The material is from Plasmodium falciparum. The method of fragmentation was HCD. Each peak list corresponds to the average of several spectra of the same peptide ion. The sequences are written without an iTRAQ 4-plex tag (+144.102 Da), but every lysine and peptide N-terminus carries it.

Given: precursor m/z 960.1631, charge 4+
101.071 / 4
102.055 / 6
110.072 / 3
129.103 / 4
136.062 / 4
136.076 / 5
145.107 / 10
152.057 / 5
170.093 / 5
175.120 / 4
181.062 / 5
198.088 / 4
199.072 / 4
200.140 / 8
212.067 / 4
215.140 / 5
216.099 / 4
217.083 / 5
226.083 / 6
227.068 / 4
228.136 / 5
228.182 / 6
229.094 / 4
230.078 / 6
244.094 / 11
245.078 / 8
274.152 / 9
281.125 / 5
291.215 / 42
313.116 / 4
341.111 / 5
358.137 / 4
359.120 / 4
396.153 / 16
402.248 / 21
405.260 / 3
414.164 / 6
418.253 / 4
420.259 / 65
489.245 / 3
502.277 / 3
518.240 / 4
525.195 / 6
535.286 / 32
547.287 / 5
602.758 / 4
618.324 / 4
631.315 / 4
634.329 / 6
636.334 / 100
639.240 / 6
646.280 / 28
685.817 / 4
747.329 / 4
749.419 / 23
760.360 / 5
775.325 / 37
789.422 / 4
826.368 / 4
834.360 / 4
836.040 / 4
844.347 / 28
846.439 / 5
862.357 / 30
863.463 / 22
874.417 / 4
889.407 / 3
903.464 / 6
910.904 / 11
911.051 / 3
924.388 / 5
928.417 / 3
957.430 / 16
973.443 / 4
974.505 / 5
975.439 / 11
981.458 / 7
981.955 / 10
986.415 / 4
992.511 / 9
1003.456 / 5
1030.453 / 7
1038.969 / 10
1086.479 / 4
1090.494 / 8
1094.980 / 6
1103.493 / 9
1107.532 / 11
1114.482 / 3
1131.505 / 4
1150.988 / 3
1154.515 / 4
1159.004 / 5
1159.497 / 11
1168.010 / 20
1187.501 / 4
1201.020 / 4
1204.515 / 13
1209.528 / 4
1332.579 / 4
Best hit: ENEEESLNDQNENKDEET[+79.9663]SQDENITDEK - 55% / ENEEESLNDQNENKDEETS[+79.9663]QDENITDEK - 45%
Same sequence; the site is what is uncertain.
Identified fragments under the best match:
291.215  y1
420.259  y2
535.286  y3
636.334  y4
749.419  y5
863.463  y6
992.511  y7
1107.532  y8
836.040  y18+++
274.152  b1
646.280  b4
775.325  b5
862.357  b6
975.439  b7
1204.515  b9
1332.579  b10
981.458  b14++
1038.969  b15++
1103.493  b16++
1168.010  b17++
402.248  y2-H2O
618.324  y4-H2O
846.439  y6-NH3
974.505  y7-H2O
844.347  b6-H2O
957.430  b7-H2O
1030.453  b15-NH3++
1094.980  b16-NH3++
1159.004  b17-H2O++
1159.497  b17-NH3++
1209.528  b18-H3PO4++
489.245  a3
747.329  a5
834.360  a6
198.088  internal SQ-H2O
199.072  internal ES-H2O
200.140  internal LN-CO
215.140  internal IT
216.099  internal SQ
217.083  internal ES
226.083  internal NE-H2O
227.068  internal DE-H2O
228.136  internal LN
230.078  internal ND
244.094  internal NE
245.078  internal DE
341.111  internal DEN-H2O
358.137  internal NDQ
359.120  internal DEN
502.277  internal NKD
631.315  internal ENKD
101.071  immonium Q
102.055  immonium E
145.107  tag ion
981.955  b14++ M+1